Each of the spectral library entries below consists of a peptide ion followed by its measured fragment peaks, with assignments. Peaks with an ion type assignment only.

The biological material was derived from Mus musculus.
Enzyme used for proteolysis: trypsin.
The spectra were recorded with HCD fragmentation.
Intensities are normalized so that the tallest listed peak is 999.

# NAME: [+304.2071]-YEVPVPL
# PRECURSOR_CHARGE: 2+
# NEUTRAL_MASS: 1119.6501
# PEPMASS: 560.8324
mass=136.076, height=46 = imm. Y
mass=169.133, height=25 = internal VP-28
mass=197.129, height=10 = internal VP
mass=229.155, height=999 = y_2
mass=305.215, height=25 = intact tag
mass=440.283, height=44 = a_1
mass=468.277, height=103 = b_1
mass=569.325, height=53 = a_2
mass=597.320, height=429 = b_2
mass=668.394, height=93 = a_3
mass=678.379, height=15 = b_3-18
mass=696.389, height=603 = b_3
mass=793.441, height=111 = b_4
mass=864.514, height=57 = a_5
mass=892.509, height=117 = b_5
Confidence: 0.95